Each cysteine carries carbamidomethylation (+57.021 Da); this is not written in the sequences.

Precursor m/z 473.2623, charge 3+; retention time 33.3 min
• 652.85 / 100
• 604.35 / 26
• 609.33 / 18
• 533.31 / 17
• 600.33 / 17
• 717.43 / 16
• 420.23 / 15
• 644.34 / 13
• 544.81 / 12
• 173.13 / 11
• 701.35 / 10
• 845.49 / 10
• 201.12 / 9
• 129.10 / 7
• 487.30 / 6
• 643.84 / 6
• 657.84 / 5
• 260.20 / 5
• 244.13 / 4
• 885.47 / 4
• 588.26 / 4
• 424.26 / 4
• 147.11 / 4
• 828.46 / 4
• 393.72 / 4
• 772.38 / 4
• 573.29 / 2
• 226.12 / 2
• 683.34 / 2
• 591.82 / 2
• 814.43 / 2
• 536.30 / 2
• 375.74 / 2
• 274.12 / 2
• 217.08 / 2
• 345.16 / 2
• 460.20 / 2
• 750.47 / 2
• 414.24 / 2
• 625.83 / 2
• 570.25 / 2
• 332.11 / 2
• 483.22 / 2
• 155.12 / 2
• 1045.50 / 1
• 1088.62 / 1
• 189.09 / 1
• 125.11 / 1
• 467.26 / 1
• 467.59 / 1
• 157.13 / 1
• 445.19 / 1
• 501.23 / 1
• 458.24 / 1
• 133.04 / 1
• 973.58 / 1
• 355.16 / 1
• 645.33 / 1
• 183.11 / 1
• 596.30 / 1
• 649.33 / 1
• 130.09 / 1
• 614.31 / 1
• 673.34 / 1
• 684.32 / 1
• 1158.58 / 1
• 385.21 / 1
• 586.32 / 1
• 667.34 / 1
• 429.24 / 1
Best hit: LSEDKQLAICLK, near certain, 99%
Molecular formula: C61H108N16O20S | Intensity explained: 87% | Order not fixed by the main ion series: none
Labelled peaks: 652.85 -> y11 2+, 604.35 -> y5, 609.33 -> y10 2+, 533.31 -> y4, 600.33 -> y10-H2O 2+, 717.43 -> y6, 420.23 -> y3, 644.34 -> y11-NH3 2+, 544.81 -> y9 2+, 173.13 -> a2, 701.35 -> b6, 845.49 -> y7, 201.12 -> b2, 129.10 -> y1-H2O, 487.30 -> y8 2+, 643.84 -> y11-H2O 2+, 260.20 -> y2, 244.13 -> internal-DK, 885.47 -> b8, 147.11 -> y1, 828.46 -> y7-NH3, 573.29 -> b5, 683.34 -> b6-H2O, 814.43 -> b7, 536.30 -> y9-NH3 2+, 274.12 -> internal-IC, 217.08 -> internal-SE, 345.16 -> internal-AIC, 460.20 -> internal-SEDK, 332.11 -> internal-SED, 1088.62 -> y9, 189.09 -> internal-SE-CO, 467.26 -> precursor-H2O 3+, 467.59 -> precursor-NH3 3+, 445.19 -> b4, 501.23 -> internal-EDKQ, 458.24 -> internal-LAIC, 133.04 -> imm(C(cam)), 973.58 -> y8, 183.11 -> b2-H2O, 130.09 -> y1-NH3, 684.32 -> b6-NH3, 1158.58 -> b10

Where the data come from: Sample conditions: run type: standard. Fragmentation was carried out by HCD. Origin: chemical peptide synthesis.